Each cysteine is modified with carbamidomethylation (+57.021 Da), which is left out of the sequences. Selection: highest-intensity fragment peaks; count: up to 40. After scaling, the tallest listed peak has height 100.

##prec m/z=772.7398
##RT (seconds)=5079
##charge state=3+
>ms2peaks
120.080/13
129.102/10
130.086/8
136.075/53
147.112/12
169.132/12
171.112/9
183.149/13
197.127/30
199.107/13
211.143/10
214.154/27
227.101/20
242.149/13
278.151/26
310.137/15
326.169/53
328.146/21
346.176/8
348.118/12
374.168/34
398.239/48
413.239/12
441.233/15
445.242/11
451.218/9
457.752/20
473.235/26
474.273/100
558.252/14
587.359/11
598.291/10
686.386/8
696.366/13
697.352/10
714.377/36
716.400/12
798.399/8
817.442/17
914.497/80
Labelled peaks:
  147.112 y1 +K
  278.151 y2 +M
  474.273 y4 +PV
  587.359 y5 +I
  716.400 y6 +E
  817.442 y7 +T
  914.497 y8 +P
  457.752 y8^2
  242.149 b2 +QL
  714.377 b6
  129.102 y1-H2O
  130.086 y1-NH3
  451.218 b4-NH3
  598.291 b5-NH3
  696.366 b6-H2O
  697.352 b6-NH3
  214.154 a2
  686.386 a6
  169.132 internal VP-CO
  171.112 internal PT-CO
  183.149 internal LP-CO
  197.127 internal VP
  199.107 internal PT
  211.143 internal LP
  227.101 internal PE
  310.137 internal PTE-H2O
  326.169 internal PLD
  328.146 internal PTE
  374.168 internal PEF
  441.233 internal IPTE
  473.235 internal PEFV
  120.080 immonium F
  136.075 immonium Y
Peptide matches:
  QLPEFVPLDYSIPTEIPVMK | 90%
PTMs: none | Molecular formula: C109H170N22O31S | Precursor error: -6.4 ppm | Explained intensity: 87% | Species: Mus musculus | Residues whose order the peaks leave open: Q1-L2, P3-V6, P7-I12, P17-V18

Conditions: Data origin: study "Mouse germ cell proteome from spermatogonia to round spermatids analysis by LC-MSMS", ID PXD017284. Origin (species): Mus musculus. The sample: material: male germ cells; fraction: fraction 3. Proteolysis: trypsin. Spectra from Q Exactive HF, fragmentation method HCD.